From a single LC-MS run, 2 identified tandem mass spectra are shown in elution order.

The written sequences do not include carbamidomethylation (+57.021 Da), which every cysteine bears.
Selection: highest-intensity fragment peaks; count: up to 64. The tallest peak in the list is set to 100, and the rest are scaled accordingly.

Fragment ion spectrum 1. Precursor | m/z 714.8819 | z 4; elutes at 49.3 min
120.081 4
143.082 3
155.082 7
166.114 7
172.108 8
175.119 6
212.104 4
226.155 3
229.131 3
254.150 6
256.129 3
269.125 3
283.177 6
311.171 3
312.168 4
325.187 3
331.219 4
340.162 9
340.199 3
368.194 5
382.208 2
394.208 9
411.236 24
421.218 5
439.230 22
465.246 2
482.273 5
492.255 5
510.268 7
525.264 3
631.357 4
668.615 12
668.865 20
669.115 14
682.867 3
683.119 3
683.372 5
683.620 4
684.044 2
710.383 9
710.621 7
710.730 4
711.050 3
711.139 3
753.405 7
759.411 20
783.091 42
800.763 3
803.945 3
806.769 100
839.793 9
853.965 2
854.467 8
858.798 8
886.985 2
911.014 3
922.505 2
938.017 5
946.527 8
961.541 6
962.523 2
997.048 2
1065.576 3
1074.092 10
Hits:
#1 AGGPGVAAEPGTPFSIGRFATLTLQERR	90%
Modifications: none | Molecular formula: C126H202N38O38 | Monoisotopic mass: 2855.5042 Da | Backbone bonds with an ion: 13 of 27
Annotated peaks: 120.081: imm. F, 143.082: internal AA, 155.082: internal GP, 166.114: y2²⁺, 175.119: y1, 212.104: internal GGP, 254.150: internal PGV, 256.129: internal PGT, 269.125: internal GGPG, 311.171: internal GPGV, 312.168: a5, 325.187: internal PGVA, 331.219: y2, 340.162: b5, 411.236: a6, 421.218: b6-H2O, 439.230: b6, 482.273: a7, 492.255: b7-H2O, 510.268: b7, 525.264: internal PGVAAE, 631.357: y16³⁺, 668.615: y25⁴⁺, 668.865: y25⁴⁺ isotope, 669.115: y25⁴⁺ 2nd isotope, 682.867: y26⁴⁺, 683.119: y26⁴⁺ isotope, 683.372: y26⁴⁺ 2nd isotope, 683.620: y26⁴⁺ 3rd isotope, 684.044: y18³⁺, 710.383: precursor-H2O⁴⁺, 710.621: precursor-NH3⁴⁺, 759.411: y20³⁺, 783.091: y21³⁺, 806.769: y22³⁺, 839.793: y23³⁺, 858.798: y24³⁺, 938.017: y16-NH3²⁺, 946.527: y16²⁺, 997.048: y17²⁺, 1065.576: y19-NH3²⁺, 1074.092: y19²⁺

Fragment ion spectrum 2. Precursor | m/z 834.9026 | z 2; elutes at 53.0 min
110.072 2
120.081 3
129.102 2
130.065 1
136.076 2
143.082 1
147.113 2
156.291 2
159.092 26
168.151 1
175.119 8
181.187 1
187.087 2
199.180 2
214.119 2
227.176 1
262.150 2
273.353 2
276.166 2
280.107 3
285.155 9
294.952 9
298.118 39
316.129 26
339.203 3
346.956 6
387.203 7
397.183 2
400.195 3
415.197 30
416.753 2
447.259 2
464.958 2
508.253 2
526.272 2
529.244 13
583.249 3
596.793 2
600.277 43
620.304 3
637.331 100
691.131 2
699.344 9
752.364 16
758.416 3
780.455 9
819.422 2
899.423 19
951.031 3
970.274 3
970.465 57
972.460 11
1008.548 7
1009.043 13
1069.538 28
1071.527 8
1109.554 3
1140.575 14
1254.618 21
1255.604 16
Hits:
#1 [+42.0106]-SWVNAVAFDPYTTR	99%
Modifications: acetylation on the N-terminus | Molecular formula: C77H109N19O23 | Monoisotopic mass: 1667.7944 Da | Backbone bonds with an ion: 10 of 13
Annotated peaks: 120.081: imm. F, 136.076: imm. Y, 159.092: imm. W, 175.119: y1, 214.119: internal VN, 276.166: y2, 285.155: internal VNA, 298.118: b2-H2O, 316.129: b2, 387.203: a3, 397.183: b3-H2O, 400.195: internal WVN, 415.197: b3, 526.272: y9-H2O²⁺, 529.244: b4, 583.249: b5-NH3, 600.277: b5, 620.304: y5-NH3, 637.331: y5, 699.344: b6, 752.364: y6, 899.423: y7, 970.465: y8, 1069.538: y9, 1140.575: y10, 1254.618: y11

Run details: This one is from Homo sapiens. Digestion was done with trypsin. Fragmentation | HCD.